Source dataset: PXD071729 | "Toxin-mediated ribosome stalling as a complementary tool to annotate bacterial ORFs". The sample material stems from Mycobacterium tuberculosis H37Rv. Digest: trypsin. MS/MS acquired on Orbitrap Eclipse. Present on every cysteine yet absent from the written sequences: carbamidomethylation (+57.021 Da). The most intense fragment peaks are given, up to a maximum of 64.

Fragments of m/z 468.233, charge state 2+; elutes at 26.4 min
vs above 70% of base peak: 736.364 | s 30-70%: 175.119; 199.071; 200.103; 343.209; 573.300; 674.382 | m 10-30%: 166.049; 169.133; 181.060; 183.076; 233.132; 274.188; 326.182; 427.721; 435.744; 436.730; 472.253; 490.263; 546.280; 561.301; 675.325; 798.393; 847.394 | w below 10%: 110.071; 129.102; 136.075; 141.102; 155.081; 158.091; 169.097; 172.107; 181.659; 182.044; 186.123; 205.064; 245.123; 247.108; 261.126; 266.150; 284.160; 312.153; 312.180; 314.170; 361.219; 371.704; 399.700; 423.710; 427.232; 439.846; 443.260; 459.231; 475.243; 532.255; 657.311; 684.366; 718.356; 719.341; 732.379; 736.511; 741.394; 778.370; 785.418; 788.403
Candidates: {"AQYTEPAR": "99%"}
Molecular formula: C40H62N12O14; Intensity explained: 46%; Bond coverage: 5 of 7; Protein: Uncharacterized protein Rv0025 (Rv0025, P9WMA1); Location: 113-120; Protein's organism: Mycobacterium tuberculosis; Precursor neutral mass: 934.451 Da; Residues whose order the peaks leave open: A1-Q2, P6-A7
Fragment matches:
ion	m/z
y1	175.119
y3	343.209
y4	472.253
y5	573.300
y6	736.364
b2	200.103
y1-NH3	158.091
y3-NH3	326.182
y6-H2O	718.356
y6-NH3	719.341
y7-NH3	847.394
y7-H2O(2+)	423.710
b2-NH3	183.076
a2	172.107
prec-H2O(2+)	459.231
PA-CO internal	141.102
PA internal	169.097
immonium Y	136.075
Likely interfering peptide: M[Oxidation]IEAYHR (2+), giving b2 261.126, y2 312.180, y3 475.243, y4 546.280, y5 675.325, y6 788.403